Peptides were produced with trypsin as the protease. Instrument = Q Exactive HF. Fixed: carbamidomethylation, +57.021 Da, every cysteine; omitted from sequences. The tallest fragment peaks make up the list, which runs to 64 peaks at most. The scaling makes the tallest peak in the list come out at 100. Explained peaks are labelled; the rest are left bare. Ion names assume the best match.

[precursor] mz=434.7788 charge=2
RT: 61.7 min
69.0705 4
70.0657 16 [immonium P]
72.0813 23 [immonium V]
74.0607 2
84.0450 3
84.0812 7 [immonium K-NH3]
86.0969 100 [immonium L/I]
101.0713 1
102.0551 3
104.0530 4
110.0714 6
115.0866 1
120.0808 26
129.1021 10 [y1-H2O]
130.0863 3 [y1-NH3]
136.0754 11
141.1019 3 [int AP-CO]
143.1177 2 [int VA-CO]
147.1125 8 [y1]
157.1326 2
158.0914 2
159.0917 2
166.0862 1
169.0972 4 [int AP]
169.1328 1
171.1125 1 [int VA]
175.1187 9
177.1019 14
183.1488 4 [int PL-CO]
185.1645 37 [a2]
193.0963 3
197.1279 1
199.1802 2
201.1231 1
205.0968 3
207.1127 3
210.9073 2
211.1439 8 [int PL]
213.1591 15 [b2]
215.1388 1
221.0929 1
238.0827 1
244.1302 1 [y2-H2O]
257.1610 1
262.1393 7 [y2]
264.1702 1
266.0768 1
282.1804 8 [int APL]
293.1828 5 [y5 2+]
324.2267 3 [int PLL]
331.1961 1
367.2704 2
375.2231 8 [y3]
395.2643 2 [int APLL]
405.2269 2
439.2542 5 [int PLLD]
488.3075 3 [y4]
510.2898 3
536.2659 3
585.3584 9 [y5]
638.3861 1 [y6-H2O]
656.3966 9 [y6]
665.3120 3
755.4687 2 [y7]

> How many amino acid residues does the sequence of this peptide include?
Peptide length = 8 residues.

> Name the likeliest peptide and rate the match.
#1 IVAPLLDK [99%]